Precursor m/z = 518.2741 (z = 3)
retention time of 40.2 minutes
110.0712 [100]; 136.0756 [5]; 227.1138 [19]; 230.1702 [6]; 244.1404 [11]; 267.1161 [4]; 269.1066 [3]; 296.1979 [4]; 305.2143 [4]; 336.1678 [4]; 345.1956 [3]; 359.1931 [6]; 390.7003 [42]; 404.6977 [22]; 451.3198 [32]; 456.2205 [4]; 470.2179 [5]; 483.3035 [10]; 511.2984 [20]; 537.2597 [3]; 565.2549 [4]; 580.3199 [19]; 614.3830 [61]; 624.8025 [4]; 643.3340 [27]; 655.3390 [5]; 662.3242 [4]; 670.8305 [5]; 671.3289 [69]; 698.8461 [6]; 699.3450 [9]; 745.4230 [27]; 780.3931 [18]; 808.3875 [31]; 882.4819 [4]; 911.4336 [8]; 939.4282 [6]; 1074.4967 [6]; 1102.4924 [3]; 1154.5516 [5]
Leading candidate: SRPGLC[Carbamidomethyl]HMYK[TMTpro] [confident, 99%]
Chemical formula: C61[13C]7H110N18[15N]2O17S2
Protein match: Isoform 4 of Myelin basic protein (Mbp, P04370-4)
Species: Mus musculus
Fragment matches: 451.3198 [y1 +K[TMTpro]]; 614.3830 [y2 +Y]; 745.4230 [y3 +M]; 882.4819 [y4 +H]; 655.3390 [y8 2+]; 244.1404 [b2 +SR]; 511.2984 [b5 +PGL]; 671.3289 [b6 +C[Carbamidomethyl]]; 336.1678 [b6 2+]; 808.3875 [b7 +H]; 404.6977 [b7 2+]; 939.4282 [b8 +M]; 470.2179 [b8 2+]; 1102.4924 [b9 +Y]; 227.1138 [b2-NH3]; 483.3035 [a5]; 643.3340 [a6]; 780.3931 [a7]; 911.4336 [a8]; 1074.4967 [a9]; 269.1066 [int(HM)]; 565.2549 [int(PGLC[Carbamidomethyl]H)]; 110.0712 [immonium H]; 136.0756 [immonium Y]; 305.2143 [cleaved tag]

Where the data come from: Organisms in this study: Acyrthosiphon pisum and Mus musculus. Experimental condition: material: tissue membrane protein fraction (pooled TMT mix of six tissues); tmt channels: kidney, heart, brain, liver, brown adipose tissue, white adipose tissue (2 replicates each), tissue mixture; extract: SDC-ACE enriched de-palmitoylated peptides; method: TMTpro labelling, high pH RP fractionation, Orbitrap Exploris 480, HCD; fraction: high pH fraction 04. Proteolytic enzyme: trypsin. Which fragmentation method? HCD.